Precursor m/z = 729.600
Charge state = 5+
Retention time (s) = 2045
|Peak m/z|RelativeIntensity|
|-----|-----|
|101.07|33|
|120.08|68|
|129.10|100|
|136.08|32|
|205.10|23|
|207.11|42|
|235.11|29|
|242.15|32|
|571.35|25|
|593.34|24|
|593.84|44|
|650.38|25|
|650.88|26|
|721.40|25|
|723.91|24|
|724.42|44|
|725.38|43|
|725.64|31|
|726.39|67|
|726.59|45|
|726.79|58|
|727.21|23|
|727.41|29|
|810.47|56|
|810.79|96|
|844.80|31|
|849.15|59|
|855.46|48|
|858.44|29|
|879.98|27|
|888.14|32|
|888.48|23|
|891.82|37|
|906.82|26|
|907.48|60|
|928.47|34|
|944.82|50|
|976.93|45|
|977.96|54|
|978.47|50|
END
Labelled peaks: y21 3+ at 844.80 | y23 3+ +GE at 906.82 | y24 3+ +N at 944.82 | b5 at 571.35 | b13-NH3 2+ at 721.40 | imm(Q) at 101.07 | imm(F) at 120.08
Possible identities:
1. KVLTEIQNGEFAKRWLLENQVNRPAFNAMAR, weak

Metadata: This one is from Acididesulfobacillus acetoxydans. The sample: strain: DSM 29876; material: cells; medium: anoxic basal medium with glycerol and yeast extract; time: mid-exponential phase; treatment: sulfate as electron acceptor (20 mM sulfate). Digestion enzyme: trypsin. MS instrument: Orbitrap Exploris 480 | fragmentation: HCD.